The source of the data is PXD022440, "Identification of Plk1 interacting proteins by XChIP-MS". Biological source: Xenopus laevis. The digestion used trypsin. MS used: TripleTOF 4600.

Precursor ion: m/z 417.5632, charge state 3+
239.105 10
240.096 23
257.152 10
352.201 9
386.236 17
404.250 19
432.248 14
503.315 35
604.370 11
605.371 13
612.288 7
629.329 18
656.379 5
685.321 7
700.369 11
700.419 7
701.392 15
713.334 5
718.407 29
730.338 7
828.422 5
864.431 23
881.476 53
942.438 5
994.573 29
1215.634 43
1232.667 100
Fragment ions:
m/z 404.250: y3+
m/z 503.315: y4+
m/z 604.370: y5+
m/z 718.407: y6+
m/z 881.476: y7+
m/z 994.573: y8+
m/z 386.236: y3-H2O+
m/z 701.392: y6-NH3+
m/z 864.431: y7-NH3+
m/z 240.096: b2-NH3+
m/z 352.201: b3-H2O+
m/z 730.338: b6-H2O+
Peptide: QQIYNTVEKK (0.99)
PTMs: none | Elemental formula: C55H91N15O18 | Monoisotopic mass: 1249.6667 Da | Cleavages seen: 6 of 9 | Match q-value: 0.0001 | Order not shown by the fragments: E8-K10